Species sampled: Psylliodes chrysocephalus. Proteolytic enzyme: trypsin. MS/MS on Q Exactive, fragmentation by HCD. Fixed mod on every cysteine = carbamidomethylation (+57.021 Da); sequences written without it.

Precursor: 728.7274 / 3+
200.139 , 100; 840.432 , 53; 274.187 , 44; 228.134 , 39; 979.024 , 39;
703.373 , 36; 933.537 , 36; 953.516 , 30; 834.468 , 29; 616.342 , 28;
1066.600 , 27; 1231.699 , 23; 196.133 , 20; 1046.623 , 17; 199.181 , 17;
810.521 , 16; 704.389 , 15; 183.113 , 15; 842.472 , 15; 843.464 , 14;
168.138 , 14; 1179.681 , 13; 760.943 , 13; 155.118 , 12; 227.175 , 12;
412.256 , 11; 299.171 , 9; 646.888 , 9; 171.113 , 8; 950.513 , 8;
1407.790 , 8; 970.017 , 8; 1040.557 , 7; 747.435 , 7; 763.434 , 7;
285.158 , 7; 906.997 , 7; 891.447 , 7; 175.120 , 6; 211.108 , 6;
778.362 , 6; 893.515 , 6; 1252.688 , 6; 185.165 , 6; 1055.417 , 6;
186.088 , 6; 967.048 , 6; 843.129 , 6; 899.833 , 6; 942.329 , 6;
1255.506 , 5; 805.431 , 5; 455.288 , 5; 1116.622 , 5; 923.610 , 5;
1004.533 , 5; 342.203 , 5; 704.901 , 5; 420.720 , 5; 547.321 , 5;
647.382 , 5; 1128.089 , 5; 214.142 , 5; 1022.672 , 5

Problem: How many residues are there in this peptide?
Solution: Number of residues: 20.

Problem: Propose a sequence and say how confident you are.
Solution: {"NLGSEYLDLLLIHSPGLSSR": "secure, 99%"}

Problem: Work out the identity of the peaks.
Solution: 171.11 int LG | 175.12 y1 | 200.14 a2 | 211.11 b2-NH3 | 228.13 b2 | 285.16 b3 | 342.20 int LDL | 420.72 y8++ | 455.29 int LDLL | 616.34 y6 | 646.89 y12++ | 703.37 y7 | 760.94 y14++ | 840.43 y8 | 842.47 y15++ | 907.00 y16++ | 950.51 y17++ | 953.52 y9 | 970.02 y18-H2O++ | 979.02 y18++ | 1066.60 y10 | 1179.68 y11 | 1407.79 y13
Probably co-isolated: LIGQIVSSITASLR/2 at m/z 729.44, with 227.18 b2 | 412.26 b4 | 547.32 y5 | 747.44 y7 | 834.47 y8 | 933.54 y9 | 1046.62 y10 | 1231.70 y12